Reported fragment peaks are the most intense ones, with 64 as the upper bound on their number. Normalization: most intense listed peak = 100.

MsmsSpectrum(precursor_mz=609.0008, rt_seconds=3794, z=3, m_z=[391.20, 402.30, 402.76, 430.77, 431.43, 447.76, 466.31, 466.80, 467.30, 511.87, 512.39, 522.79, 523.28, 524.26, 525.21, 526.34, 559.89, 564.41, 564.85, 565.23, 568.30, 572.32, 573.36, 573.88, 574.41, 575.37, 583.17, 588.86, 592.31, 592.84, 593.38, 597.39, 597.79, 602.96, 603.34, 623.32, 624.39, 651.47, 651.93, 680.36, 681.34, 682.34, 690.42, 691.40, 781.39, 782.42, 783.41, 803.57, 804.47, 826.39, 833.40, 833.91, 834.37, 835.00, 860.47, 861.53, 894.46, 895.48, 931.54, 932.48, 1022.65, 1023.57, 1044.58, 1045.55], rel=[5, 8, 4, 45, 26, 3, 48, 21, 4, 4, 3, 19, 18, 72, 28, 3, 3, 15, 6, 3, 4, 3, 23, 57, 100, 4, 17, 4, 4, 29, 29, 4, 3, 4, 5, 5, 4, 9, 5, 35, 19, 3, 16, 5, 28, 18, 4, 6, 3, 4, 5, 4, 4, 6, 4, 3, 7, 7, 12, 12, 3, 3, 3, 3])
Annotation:
524.26	y4
623.32	y5 +V
680.36	y6 +G
781.39	y7 +T
391.20	y7²⁺
894.46	y8 +L
447.76	y8²⁺
1022.65	y10 +GA
511.87	y10²⁺
568.30	y11²⁺ +L
690.42	b4
803.57	b5 +L
860.47	b6 +G
430.77	b6²⁺
931.54	b7 +A
466.31	b7²⁺
1044.58	b8 +L
522.79	b8²⁺
573.36	b9²⁺ +T
651.47	b11²⁺ +GV
564.41	b9-H2O²⁺
592.84	b10-H2O²⁺
525.21	y4 13C
681.34	y6 13C
691.40	b4 13C
782.42	y7 13C
804.47	b5 13C
861.53	b6 13C
ID: (+304.21)-ANAELGALTGVPHDR
Confidence: 0.99
Other possibilities: none found
Calculated monoisotopic mass: 1823.9815 Da
Share of listed intensity explained: 54%
Backbone bonds with an ion: 8 of 14
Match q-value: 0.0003
Protein: Ribonuclease J (rnj, A0A291QGQ4)
Position in protein: 407-421

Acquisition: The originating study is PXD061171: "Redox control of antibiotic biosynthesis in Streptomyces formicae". The material is from Streptomyces formicae. The sample: material: whole-cell biomass; medium: SFM agar; time: 5 days growth. The peptides come from proteins digested with trypsin. Peptides were fragmented with CID and the spectra were recorded on Orbitrap Eclipse. Fragment masses are of low resolution, good to about 0.5 m/z.